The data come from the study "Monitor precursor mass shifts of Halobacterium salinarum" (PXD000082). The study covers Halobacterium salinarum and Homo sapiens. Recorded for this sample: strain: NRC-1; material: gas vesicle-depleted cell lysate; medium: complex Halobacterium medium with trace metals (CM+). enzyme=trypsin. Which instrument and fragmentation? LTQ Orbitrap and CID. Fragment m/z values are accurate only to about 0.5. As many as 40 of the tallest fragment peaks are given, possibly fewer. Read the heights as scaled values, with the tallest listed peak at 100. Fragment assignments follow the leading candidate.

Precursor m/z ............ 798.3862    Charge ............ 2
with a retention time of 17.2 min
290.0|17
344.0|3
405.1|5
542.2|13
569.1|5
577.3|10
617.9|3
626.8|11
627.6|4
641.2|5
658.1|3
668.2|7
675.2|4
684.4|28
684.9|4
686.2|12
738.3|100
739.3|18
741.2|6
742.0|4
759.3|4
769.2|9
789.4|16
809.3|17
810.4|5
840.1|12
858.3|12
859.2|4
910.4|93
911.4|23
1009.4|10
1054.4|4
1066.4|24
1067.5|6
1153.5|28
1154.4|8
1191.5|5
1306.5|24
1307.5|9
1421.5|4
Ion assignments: {"290.0": "y2+ +DR", "405.1": "y3+ +D", "542.2": "y4+ +H", "641.2": "y5+ +V", "738.3": "y6+ +P", "809.3": "y7+ +A", "910.4": "y8+ +T", "1009.4": "y9+ +V", "1066.4": "y10+ +G", "1153.5": "y11+ +S", "577.3": "y11++", "626.8": "y12++ +V", "684.4": "y13++ +D", "742.0": "y14++ +D", "344.0": "b3+ +LDD", "686.2": "b7+", "858.3": "b9+ +TA", "1054.4": "b11+ +PV", "1191.5": "b12+ +H", "1306.5": "b13+ +D", "1421.5": "b14+ +D", "675.2": "y13-H2O++", "569.1": "b6-H2O+", "668.2": "b7-H2O+", "769.2": "b8-H2O+", "759.3": "a8+", "789.4": "parent-H2O++", "739.3": "y6+ iso1", "810.4": "y7+ iso1", "859.2": "b9+ iso1", "911.4": "y8+ iso1", "1067.5": "y10+ iso1", "1154.4": "y11+ iso1", "1307.5": "b13+ iso1"}
What it could be:
1) LDDVSGVTAPVHDDR, 99%
Elemental formula: C66H106N20O26 | Monoisotopic mass: 1594.7587 Da | Matched intensity: 94% | Backbone bonds with an ion: 14 of 14 | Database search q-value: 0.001 | Species: Halobacterium salinarum